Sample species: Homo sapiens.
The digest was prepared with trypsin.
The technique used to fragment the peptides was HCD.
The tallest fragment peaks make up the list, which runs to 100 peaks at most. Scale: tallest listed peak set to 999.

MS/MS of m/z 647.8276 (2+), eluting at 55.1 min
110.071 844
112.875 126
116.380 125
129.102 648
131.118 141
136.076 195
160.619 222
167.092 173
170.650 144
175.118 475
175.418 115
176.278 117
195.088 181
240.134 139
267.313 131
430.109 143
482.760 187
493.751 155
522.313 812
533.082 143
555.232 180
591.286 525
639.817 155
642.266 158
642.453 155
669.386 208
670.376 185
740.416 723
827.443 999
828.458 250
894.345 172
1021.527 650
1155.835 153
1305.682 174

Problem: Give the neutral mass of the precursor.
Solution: 1293.641 Da, which is the difference m/z − 1.00728 multiplied by 2.

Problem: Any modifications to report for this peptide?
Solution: Yes, it has carbamidomethylation on C2.

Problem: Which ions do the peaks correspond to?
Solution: y1 (175.118) | y4 (522.313) | y5 (669.386) | y6 (740.416) | y7 (827.443) | y8 2+ (482.760) | y9 (1021.527) | y10 2+ (591.286) | b5 (555.232) | GH-CO internal (167.092) | GH internal (195.088) | immonium H (110.071)

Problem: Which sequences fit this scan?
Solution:
- LC[Carbamidomethyl]GHSAFPHLR: 0.99